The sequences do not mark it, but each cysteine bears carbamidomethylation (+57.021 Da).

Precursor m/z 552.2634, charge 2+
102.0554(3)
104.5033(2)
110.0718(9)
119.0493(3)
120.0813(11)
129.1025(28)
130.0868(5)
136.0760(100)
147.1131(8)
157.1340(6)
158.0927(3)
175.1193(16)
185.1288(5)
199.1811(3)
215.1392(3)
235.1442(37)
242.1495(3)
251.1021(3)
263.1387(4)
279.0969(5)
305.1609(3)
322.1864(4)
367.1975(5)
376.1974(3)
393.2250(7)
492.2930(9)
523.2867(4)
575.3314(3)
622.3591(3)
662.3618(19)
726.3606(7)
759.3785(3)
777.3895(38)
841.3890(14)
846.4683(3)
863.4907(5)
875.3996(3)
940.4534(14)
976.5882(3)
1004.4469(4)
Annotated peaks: Imm-F at 120.0813; Imm-Y at 136.0760; y1-NH3 at 158.0927; y1 at 175.1193; a2 at 235.1442; int(YD-CO) at 251.1021; b2 at 263.1387; int(YD) at 279.0969; y2-NH3 at 305.1609; y2 at 322.1864; y3-NH3 at 376.1974; y3 at 393.2250; y4 at 492.2930; y5-CH4SO at 575.3314; y6-CH4SO at 662.3618; y6 at 726.3606; y7-CH4SO at 777.3895; y7 at 841.3890; y8-CH4SO at 940.4534; y8 at 1004.4469
Candidate sequences:
1. VYDSM[+15.9949]VAFR 99%
PTMs: oxidation on M5; Error: +0.5 ppm; Explained intensity: 74%; Bonds covered: 7 of 8; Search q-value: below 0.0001; Protein match: ABC transporter, substrate-binding protein, family 7 (L490_1942, A0ABR4RFF2); Location: 331-339; Taxon: Bordetella bronchiseptica; Measured neutral mass: 1102.512 Da

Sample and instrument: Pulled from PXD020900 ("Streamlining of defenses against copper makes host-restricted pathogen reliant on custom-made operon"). The sample under study is from Bordetella bronchiseptica. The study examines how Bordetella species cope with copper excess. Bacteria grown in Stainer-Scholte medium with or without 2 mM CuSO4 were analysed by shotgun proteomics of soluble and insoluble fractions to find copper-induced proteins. Conditions of this sample: material: cells; medium: Stainer-Scholte medium. The protease used was trypsin. The spectra were recorded on Q Exactive.